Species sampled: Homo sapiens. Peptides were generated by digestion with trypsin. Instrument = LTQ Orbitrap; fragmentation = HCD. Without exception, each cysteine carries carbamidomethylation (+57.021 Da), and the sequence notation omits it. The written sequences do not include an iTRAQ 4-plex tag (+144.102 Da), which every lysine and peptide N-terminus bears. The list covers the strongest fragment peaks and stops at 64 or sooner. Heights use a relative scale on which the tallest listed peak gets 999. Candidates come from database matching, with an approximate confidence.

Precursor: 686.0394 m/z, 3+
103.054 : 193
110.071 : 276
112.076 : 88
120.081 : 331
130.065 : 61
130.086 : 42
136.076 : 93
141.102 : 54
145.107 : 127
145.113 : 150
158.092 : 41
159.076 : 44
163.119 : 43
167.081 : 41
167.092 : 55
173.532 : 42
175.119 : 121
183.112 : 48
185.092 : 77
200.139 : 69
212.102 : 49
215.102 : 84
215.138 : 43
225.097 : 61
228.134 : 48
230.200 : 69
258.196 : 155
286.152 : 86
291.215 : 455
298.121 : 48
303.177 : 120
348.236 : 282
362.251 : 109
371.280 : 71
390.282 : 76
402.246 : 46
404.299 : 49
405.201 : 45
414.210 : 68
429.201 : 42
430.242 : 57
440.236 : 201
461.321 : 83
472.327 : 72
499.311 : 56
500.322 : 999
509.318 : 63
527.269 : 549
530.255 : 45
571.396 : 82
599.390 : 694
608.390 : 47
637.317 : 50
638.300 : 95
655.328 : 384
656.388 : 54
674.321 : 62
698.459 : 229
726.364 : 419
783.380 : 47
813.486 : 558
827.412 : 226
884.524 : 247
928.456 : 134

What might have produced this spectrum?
{"IIEVVDAIMTTAQSHQR": "secure"}

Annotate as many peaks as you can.
| m/z | ion |
|---|---|
| 110.071 | imm(H) |
| 158.092 | y1-NH3 |
| 175.119 | y1 |
| 215.102 | int(VD) |
| 225.097 | int(SH) |
| 230.200 | a1 |
| 258.196 | b1 |
| 286.152 | y2-NH3 |
| 303.177 | y2 |
| 371.280 | b2 |
| 405.201 | y7-H2O 2+ |
| 414.210 | y7 2+ |
| 440.236 | y3 |
| 472.327 | a3 |
| 500.322 | b3 |
| 527.269 | y4 |
| 530.255 | y9 2+ |
| 571.396 | a4 |
| 599.390 | b4 |
| 637.317 | y5-H2O |
| 638.300 | y5-NH3 |
| 655.328 | y5 |
| 698.459 | b5 |
| 726.364 | y6 |
| 813.486 | b6 |
| 827.412 | y7 |
| 884.524 | b7 |
| 928.456 | y8 |

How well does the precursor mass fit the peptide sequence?
Calculated m/z 686.0374 implies an error of +2.9 ppm.

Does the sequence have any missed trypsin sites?
There are none.

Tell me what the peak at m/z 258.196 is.
m/z 258.196: b1, the first residue (I), charge 1+.